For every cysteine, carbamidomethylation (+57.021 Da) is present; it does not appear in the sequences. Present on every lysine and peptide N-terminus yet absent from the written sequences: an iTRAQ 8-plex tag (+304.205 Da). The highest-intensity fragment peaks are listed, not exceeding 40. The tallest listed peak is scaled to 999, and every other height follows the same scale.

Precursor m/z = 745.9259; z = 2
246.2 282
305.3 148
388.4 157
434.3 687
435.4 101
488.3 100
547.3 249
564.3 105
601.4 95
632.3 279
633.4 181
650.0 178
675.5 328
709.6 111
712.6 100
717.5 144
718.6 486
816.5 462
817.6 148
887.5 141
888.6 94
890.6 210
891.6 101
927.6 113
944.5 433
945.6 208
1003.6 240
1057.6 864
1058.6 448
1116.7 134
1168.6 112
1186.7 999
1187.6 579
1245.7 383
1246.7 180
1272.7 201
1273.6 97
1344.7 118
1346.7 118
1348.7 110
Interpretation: ELQSQILEAR
Certainty: almost certain
Modifications: only the fixed ones | Mass error: -2.3 ppm | Bond coverage: 7 of 9 | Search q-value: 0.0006 | Measured neutral mass: 1489.837 Da | Order not fixed by the main ion series: S4-Q5, A9-R10
Peak labels: y2 +AR at 246.2; y4 +LE at 488.3; y5 +I at 601.4; y7 +SQ at 816.5; y8 +Q at 944.5; y9 +L at 1057.6; b1 +E at 434.3; b2 +L at 547.3; b3 +Q at 675.5; b5 +SQ at 890.6; b6 +I at 1003.6; b7 +L at 1116.7; b8 +E at 1245.7; y8-NH3 at 927.6; b1 isotope at 435.4; y7 isotope at 817.6; b5 isotope at 891.6; y8 isotope at 945.6; y9 isotope at 1058.6; b8 isotope at 1246.7

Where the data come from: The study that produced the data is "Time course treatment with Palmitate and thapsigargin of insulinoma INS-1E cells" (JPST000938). The sample was prepared from Rattus rattus. Recorded for this sample: material: INS-1E insulinoma cells; strain: INS-1E. The proteins were cleaved with trypsin. Run on LTQ Orbitrap Velos, fragmented with CID. Expect fragment mass errors of up to 0.5 m/z.